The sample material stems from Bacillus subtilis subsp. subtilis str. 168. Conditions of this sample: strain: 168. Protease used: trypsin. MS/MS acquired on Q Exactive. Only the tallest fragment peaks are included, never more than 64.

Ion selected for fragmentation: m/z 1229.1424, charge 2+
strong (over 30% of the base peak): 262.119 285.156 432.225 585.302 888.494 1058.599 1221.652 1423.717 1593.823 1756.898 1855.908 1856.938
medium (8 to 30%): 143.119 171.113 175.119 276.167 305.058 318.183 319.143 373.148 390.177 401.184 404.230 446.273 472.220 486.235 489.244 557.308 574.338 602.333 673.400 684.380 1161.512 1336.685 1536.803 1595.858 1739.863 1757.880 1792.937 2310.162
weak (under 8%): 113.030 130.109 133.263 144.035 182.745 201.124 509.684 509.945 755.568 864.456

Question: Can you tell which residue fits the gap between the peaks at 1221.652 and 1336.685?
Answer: The step is 115.033; aspartate (D) has residue mass 115.027 and matches it.

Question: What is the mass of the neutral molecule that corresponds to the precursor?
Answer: The neutral mass is 2456.270 Da, from (m/z − 1.00728) × 2.

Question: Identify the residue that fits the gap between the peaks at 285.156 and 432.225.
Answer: The gap is 147.069, which matches phenylalanine (F), residue mass 147.068.

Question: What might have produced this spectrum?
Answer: AVNFGIVYGISDYGLSQNLGITR - near certain, 99%

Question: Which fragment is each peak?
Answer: a2 (143.119), b2 (171.113), y1 (175.119), IS internal (201.124), NF internal (262.119), y2 (276.167), b3 (285.156), FGI internal (318.183), NFG internal (319.143), a4 (404.230), b4 (432.225), y4 (446.273), b5-NH3 (472.220), b5 (489.244), a6 (574.338), b6-NH3 (585.302), b6 (602.333), y6 (673.400), b7-NH3 (684.380), b8 (864.456), y8 (888.494), y10 (1058.599), y11 (1221.652), y12 (1336.685), y13 (1423.717), y14 (1536.803), y15 (1593.823), y16-NH3 (1739.863), y16 (1756.898)

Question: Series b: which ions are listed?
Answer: b2, b3, b4, b5, b6 and b8.

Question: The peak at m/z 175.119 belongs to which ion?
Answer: m/z 175.119 represents y1, namely the last residue (R), charge 1+.

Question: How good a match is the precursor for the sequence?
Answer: By calculation the m/z is 1229.1423, which means an error of +0.1 ppm.

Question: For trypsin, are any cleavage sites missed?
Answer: Missed cleavages: none.